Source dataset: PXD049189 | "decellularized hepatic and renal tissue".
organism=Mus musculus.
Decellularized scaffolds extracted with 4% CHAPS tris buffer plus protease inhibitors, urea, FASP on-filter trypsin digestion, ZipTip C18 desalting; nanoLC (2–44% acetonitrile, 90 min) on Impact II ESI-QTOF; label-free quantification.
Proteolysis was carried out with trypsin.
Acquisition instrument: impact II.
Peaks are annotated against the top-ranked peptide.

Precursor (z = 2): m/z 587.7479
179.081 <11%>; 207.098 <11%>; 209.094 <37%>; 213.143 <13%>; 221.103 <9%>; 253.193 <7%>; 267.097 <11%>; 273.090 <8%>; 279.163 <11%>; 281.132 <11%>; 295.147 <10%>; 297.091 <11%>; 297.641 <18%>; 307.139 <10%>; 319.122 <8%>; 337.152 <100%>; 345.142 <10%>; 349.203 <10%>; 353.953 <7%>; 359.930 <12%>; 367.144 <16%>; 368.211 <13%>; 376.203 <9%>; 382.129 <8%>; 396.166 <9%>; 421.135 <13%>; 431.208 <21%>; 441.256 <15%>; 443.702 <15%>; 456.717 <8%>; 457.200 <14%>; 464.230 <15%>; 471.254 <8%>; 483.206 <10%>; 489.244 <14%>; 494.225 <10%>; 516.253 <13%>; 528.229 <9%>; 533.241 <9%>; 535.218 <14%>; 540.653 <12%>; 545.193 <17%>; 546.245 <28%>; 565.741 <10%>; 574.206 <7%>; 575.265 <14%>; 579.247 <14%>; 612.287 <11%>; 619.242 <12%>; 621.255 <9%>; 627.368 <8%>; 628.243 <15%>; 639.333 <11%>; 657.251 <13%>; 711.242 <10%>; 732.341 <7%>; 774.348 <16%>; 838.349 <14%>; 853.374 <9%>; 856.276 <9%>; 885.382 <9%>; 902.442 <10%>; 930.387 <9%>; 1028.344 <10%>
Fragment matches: 431.208 (y3 +HM(ox)K), 546.245 (y4 +D), 838.349 (y6 +YE), 209.094 (b2 +(pyro)-QP), 337.152 (b3 +Q), 528.229 (y4-H2O), 774.348 (y6-CH4SO), 579.247 (parent-NH3(2+))
ID: (pyro)-QPQYEDHM(ox)K [more likely than not]